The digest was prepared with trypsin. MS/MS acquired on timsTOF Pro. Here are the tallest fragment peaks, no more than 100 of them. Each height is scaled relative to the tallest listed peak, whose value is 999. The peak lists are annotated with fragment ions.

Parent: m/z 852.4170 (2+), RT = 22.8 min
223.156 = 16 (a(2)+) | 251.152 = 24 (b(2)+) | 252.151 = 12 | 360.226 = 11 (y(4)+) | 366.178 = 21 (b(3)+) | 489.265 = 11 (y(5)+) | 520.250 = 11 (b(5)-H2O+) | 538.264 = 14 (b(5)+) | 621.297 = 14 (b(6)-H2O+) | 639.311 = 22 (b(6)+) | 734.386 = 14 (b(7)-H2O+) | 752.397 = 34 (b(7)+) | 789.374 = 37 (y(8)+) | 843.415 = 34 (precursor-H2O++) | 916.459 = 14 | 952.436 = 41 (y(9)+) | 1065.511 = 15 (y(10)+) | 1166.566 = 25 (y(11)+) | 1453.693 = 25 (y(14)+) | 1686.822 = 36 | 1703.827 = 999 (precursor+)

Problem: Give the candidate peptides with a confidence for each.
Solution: HIDTATIYGNEEGVGK (confidence 99%)

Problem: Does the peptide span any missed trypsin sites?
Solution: No site was missed.